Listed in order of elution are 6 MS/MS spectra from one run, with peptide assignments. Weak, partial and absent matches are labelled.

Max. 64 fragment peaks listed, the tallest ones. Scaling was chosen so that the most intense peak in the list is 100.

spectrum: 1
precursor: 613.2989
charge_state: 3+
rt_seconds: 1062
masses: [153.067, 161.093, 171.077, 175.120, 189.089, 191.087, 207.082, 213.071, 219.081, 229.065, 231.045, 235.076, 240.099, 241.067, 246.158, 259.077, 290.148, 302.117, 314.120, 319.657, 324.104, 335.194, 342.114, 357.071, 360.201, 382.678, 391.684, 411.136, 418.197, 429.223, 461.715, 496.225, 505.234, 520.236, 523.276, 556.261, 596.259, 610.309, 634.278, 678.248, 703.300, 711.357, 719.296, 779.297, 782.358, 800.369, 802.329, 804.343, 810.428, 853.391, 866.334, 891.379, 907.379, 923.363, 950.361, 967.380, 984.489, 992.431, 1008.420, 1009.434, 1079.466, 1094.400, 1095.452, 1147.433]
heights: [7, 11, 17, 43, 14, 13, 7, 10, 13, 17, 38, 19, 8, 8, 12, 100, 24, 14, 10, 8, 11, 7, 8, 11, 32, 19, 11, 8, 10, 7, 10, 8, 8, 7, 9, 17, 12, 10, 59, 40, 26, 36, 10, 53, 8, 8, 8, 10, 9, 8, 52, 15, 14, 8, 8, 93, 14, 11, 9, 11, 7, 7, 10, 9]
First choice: RAHGTDGSASSVTSSTTSK isolated at M+1 [probable]
Annotation:
mz,ion
319.657,b6++
335.194,y3
382.678,b8-H2O++
391.684,b8++
418.197,b9-H2O++
461.715,b10-H2O++
505.234,b11-H2O++
523.276,b5
610.309,y6
711.357,y7
782.358,b8
810.428,y8
853.391,b9
984.489,y10

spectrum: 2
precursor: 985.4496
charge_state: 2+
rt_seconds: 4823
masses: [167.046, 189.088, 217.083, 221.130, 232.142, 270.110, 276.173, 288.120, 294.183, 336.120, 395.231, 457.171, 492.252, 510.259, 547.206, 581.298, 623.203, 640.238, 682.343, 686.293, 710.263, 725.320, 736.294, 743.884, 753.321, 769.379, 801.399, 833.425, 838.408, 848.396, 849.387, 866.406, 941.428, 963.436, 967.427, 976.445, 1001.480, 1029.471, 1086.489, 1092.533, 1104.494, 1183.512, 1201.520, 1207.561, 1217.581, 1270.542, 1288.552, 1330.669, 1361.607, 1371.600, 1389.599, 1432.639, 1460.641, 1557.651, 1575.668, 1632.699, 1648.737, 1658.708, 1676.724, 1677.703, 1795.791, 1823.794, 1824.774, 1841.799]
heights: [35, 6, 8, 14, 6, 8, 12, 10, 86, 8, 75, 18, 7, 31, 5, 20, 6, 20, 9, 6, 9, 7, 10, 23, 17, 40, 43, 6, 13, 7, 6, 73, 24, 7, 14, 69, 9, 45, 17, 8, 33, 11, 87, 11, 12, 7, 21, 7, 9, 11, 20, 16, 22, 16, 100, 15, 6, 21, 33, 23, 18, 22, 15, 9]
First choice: GSSDDRIIYGDSTADTFK plus a sodium ion in place of a proton (+21.982 Da), site not determined [probable]
Annotation:
mz,ion
189.088,int(ST)
217.083,int(DT)
270.110,int(TAD-H2O)
276.173,y2-H2O
288.120,int(TAD)
294.183,y2
336.120,int(YGD)
395.231,y3
492.252,y4-H2O
510.259,y4
581.298,y5
623.203,b6-NH3
640.238,b6
682.343,y6
686.293,b13-H2O++
725.320,a7
736.294,b7-NH3
743.884,y13++
753.321,b7
769.379,y7
801.399,y14++
838.408,a8
848.396,b8-H2O
849.387,b8-NH3
866.406,b8
941.428,y9
976.445,p-H2O++
1001.480,a9
1029.471,b9
1086.489,b10
1104.494,y10
1183.512,b11-H2O
1201.520,b11
1217.581,y11
1270.542,b12-H2O
1288.552,b12
1330.669,y12
1361.607,a13
1371.600,b13-H2O
1389.599,b13
1432.639,a14
1460.641,b14
1557.651,b15-H2O
1575.668,b15
1658.708,b16-H2O
1676.724,b16
1795.791,a17
1823.794,b17

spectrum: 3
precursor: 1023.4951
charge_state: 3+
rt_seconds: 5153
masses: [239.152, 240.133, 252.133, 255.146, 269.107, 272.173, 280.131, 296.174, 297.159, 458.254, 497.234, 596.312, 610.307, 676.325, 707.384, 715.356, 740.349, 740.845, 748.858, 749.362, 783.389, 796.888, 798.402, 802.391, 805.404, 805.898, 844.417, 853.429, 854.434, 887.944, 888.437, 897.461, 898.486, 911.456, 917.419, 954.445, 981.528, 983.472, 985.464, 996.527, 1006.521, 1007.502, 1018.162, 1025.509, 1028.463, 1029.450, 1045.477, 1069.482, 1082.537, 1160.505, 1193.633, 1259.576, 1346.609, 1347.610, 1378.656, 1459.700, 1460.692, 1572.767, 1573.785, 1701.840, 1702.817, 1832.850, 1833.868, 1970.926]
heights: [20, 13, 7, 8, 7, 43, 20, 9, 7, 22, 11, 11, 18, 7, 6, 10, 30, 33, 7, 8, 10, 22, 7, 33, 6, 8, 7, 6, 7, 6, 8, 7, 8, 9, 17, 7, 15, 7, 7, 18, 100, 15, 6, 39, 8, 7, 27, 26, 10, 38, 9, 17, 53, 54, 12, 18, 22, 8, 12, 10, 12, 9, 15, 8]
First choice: QK[+57.0215]AEVYSHVHMELISVDQDSGAEWPR [likely]
Annotation:
mz,ion
255.146,y2-NH3
269.107,int(HM)
272.173,y2
296.174,b2-H2O
297.159,b2-NH3
458.254,y3
497.234,b4-NH3
596.312,b5-NH3
610.307,b10-NH3++
715.356,y6
740.349,b12-NH3++
740.845,b12-NH3++ iso1
748.858,b12++
749.362,b12++ iso1
796.888,b13-NH3++
802.391,y7
805.404,b13++
805.898,b13++ iso1
853.429,b14-NH3++
917.419,y8
983.472,b8-NH3
985.464,y17++
1045.477,y9
1082.537,b9-NH3
1160.505,y10
1259.576,y11
1346.609,y12
1347.610,y12 iso1
1459.700,y13
1460.692,y13 iso1
1572.767,y14
1832.850,y16
1833.868,y16 iso1

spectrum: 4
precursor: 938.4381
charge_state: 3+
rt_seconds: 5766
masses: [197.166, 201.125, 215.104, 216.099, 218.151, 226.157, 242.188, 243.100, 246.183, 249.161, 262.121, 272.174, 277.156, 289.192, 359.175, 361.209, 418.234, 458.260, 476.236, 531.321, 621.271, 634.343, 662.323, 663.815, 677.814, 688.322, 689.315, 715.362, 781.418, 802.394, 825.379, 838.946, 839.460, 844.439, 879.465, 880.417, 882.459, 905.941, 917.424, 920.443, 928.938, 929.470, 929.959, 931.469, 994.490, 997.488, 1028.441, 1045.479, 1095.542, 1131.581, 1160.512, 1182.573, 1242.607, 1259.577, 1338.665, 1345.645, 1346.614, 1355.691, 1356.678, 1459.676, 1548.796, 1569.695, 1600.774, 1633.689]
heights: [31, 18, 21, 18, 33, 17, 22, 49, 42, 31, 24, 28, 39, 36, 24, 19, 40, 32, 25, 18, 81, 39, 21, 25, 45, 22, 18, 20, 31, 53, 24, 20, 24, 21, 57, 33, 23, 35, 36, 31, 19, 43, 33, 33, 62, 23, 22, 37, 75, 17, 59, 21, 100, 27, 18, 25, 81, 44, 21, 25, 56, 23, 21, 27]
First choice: [+42.0106]-AEVYSHVHM[+15.9949]ELISVDQDSGAEWPR [possible]; or [+42.0106]-AEVYSH[+15.9949]VHMELISVDQDSGAEWPR [unlikely]; or [+42.0106]-AEVYSHVH[+15.9949]MELISVDQDSGAEWPR [unlikely]
Annotation (top candidate):
mz,ion
215.104,a2
216.099,int(SGA)
243.100,b2
272.174,y2
458.260,y3
621.271,b10++
677.814,b11++
715.362,y6
802.394,y7
917.424,y8
1028.441,y9-NH3
1045.479,y9
1160.512,y10
1259.577,y11
1346.614,y12
1459.676,y13

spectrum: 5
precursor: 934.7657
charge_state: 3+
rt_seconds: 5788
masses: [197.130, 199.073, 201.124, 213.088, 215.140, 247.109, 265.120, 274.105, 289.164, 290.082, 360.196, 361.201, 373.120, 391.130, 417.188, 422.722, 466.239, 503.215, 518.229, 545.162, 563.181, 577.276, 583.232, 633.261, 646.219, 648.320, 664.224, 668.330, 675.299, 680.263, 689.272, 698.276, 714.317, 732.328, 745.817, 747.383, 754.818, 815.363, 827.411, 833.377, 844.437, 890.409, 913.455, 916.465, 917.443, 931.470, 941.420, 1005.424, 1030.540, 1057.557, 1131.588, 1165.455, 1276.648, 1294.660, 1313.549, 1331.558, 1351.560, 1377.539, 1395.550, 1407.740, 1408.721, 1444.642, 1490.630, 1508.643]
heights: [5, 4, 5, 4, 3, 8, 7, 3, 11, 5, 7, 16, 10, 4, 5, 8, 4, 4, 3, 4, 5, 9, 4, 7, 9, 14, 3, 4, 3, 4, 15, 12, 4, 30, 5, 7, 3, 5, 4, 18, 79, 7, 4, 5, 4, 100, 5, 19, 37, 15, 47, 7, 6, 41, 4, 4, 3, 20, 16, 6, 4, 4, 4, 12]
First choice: [+27.9949]-KMETDVTGDC[+57.0215]ETLYTVSPVASEWR [possible]; or KMET[+27.9949]DVTGDC[+57.0215]ETLYTVSPVASEWR [unlikely]
Annotation (top candidate):
mz,ion
197.130,int(PV)
201.124,int(VT)
215.140,int(TL)
247.109,int(YT-H2O)
265.120,int(YT)
274.105,int(TGD)
290.082,int(C[+57.0215]E)
361.201,y2
373.120,int(C[+57.0215]ET-H2O)
391.130,int(C[+57.0215]ET)
417.188,b3
422.722,y7++
466.239,y8++
503.215,b9++
518.229,b4
577.276,y4
583.232,b10++
633.261,b5
648.320,y5
689.272,b12-H2O++
698.276,b12++
714.317,b6-H2O
732.328,b6
745.817,b13-H2O++
747.383,y6
754.818,b13++
815.363,b7-H2O
827.411,y7-NH3
833.377,b7
844.437,y7
890.409,b8
913.455,y8-H2O
931.470,y8
1005.424,b9
1030.540,y9
1131.588,y10
1165.455,b10
1276.648,y11-H2O
1294.660,y11
1377.539,b12-H2O
1395.550,b12
1407.740,y12
1490.630,b13-H2O
1508.643,b13

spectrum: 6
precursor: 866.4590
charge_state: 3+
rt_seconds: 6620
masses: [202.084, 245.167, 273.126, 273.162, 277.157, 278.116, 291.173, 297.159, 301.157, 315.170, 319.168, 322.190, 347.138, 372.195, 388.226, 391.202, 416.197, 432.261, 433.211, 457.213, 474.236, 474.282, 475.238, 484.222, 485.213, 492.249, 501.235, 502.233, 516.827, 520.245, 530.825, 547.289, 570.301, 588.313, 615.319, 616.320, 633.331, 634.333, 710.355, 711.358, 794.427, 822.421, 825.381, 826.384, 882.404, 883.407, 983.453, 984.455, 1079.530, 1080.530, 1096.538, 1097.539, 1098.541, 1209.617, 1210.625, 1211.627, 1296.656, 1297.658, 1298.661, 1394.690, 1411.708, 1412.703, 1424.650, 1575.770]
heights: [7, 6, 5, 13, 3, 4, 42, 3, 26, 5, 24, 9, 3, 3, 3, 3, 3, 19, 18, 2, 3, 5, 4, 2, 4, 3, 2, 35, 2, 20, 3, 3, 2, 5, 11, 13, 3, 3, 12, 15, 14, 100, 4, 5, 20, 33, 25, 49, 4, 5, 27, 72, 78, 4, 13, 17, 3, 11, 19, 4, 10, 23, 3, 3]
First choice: no reliable match

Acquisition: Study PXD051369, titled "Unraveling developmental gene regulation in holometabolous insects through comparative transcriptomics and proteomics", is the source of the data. The sample was taken from Bombyx mori. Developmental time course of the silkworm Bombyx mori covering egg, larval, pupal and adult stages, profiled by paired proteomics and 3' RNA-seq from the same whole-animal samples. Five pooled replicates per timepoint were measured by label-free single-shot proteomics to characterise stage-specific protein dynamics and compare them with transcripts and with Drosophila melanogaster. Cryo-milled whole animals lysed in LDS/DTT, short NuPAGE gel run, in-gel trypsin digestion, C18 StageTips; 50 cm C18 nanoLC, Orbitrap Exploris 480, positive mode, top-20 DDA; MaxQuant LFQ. Recorded for this sample: material: whole animal; time: egg, freshly laid (white); stage: egg. enzyme=trypsin. Instrument and fragmentation method: Orbitrap Exploris 480, HCD.